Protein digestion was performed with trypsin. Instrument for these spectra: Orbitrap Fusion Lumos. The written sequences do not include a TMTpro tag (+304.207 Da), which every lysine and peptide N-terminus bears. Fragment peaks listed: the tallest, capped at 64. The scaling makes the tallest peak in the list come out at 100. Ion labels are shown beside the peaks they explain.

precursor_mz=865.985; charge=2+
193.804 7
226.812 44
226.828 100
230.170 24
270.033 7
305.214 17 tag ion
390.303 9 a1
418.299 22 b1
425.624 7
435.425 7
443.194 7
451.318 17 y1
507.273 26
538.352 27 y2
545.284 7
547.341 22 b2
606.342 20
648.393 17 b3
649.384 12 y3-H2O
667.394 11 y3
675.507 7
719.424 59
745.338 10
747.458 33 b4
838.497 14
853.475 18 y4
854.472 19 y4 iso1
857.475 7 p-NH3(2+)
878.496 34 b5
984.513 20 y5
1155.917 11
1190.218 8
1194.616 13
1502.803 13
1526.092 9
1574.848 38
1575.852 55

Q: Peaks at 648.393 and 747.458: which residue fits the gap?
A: Here the gap is 99.065, a match for valine (V) with its residue mass of 99.068.

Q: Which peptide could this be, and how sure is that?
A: LETVMWESK
Chance of being right: 99%